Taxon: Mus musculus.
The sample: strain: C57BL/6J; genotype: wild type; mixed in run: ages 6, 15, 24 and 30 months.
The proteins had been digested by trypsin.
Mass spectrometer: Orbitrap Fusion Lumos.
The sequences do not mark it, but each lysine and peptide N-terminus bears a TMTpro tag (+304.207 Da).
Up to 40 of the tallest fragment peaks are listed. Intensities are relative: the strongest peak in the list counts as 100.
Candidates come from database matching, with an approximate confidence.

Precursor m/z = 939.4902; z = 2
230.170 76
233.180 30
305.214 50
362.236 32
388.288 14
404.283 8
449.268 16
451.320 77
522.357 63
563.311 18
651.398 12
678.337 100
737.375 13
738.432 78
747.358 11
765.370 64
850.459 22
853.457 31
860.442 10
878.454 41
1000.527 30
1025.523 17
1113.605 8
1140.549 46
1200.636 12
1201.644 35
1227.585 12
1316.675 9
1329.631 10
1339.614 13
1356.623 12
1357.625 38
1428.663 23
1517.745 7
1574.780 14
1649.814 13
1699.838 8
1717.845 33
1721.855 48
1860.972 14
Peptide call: GSNDSIFDSEAK
Posterior probability: 0.99
Molecular formula: C68[13C]14H130N16[15N]4O29
Matched intensity: 66%
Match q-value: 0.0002
Source protein: Cytoplasmic phosphatidylinositol transfer protein 1 (Pitpnc1, Q8K4R4)
Order not fixed by the main ion series: none
Fragment assignments:
230.170 76 unassigned
233.180 30 unassigned
305.214 50 whole tag
362.236 32 b1
388.288 14 unassigned
404.283 8 unassigned
449.268 16 b2
451.320 77 y1
522.357 63 y2
563.311 18 b3
651.398 12 y3
678.337 100 b4
737.375 13 a5
738.432 78 y4
747.358 11 b5-H2O
765.370 64 b5
850.459 22 a6
853.457 31 y5
860.442 10 b6-H2O
878.454 41 b6
1000.527 30 y6
1025.523 17 b7
1113.605 8 y7
1140.549 46 b8
1200.636 12 y8
1201.644 35 unassigned
1227.585 12 b9
1316.675 9 unassigned
1329.631 10 unassigned
1339.614 13 unassigned
1356.623 12 b10
1357.625 38 unassigned
1428.663 23 unassigned
1517.745 7 unassigned
1574.780 14 unassigned
1649.814 13 unassigned
1699.838 8 unassigned
1717.845 33 unassigned
1721.855 48 unassigned
1860.972 14 unassigned